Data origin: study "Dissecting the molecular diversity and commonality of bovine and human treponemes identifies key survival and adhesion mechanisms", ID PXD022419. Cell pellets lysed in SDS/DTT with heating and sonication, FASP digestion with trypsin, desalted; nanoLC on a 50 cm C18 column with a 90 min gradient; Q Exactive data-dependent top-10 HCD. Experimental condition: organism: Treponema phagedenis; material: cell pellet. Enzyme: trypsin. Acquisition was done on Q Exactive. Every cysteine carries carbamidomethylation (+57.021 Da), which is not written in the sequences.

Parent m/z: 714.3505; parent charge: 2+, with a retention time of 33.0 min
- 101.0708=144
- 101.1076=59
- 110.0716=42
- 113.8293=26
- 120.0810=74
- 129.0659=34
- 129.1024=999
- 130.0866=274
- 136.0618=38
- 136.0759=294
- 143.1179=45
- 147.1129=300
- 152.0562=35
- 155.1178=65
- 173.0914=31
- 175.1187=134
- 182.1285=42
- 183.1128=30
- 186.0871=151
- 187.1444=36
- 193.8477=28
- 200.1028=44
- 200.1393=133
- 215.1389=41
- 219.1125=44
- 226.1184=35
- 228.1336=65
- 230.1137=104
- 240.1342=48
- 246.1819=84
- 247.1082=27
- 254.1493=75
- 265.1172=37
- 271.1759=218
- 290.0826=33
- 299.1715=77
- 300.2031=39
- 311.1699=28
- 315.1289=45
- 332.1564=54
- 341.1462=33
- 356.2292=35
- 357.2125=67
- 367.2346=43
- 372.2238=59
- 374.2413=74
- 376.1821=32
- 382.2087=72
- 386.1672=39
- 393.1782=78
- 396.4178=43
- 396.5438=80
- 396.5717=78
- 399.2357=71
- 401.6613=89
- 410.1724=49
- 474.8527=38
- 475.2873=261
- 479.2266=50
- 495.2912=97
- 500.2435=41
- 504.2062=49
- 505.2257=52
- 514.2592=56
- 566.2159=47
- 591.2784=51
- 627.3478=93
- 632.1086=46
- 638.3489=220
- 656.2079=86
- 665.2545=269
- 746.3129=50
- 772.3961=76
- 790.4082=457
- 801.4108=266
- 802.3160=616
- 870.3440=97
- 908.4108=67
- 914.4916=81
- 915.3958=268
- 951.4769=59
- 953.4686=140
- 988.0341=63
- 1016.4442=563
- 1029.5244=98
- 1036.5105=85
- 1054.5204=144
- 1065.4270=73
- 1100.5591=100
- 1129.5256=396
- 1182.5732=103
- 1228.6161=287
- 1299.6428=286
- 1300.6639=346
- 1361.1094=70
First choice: AGGLLTIHCENDK
Estimated confidence: secure, 99%
Calculated mass: 1426.6875 Da
Precursor error: -0.7 ppm
Intensity explained: 45%
From protein: D-stereospecific phenylhydantoinase (hyuA, A0A0B7GRA5)
Position in protein: 177-189
Precursor neutral mass: 1426.686 Da
Order not shown by the fragments: A1-G2, N11-D12
Interpreted peaks: {"129.10": "y1-H2O", "802.32": "y6", "1016.44": "y8", "1129.53": "y9", "147.11": "y1", "1299.64": "y11", "130.09": "y1-NH3", "665.25": "y5", "915.40": "y7", "271.18": "a4", "186.09": "b3", "101.07": "a2", "495.29": "b6-H2O", "401.66": "y6^2+", "299.17": "b4", "228.13": "internal GGL", "101.11": "imm. K", "505.23": "y4", "110.07": "imm. H", "129.07": "b2", "376.18": "y3"}
Probably mixed in: KAGAADLYYTQVK, charge 2, m/z 714.38; its peaks: b2 200.14, y2 246.18, y3 374.24, b5 399.24, y4 475.29, b6 514.26, b7 627.35, y5 638.35, b8 790.41, y6 801.41, b9 953.47, y8 1029.52, b10 1054.52, y9 1100.56, b11 1182.57, y11 1228.62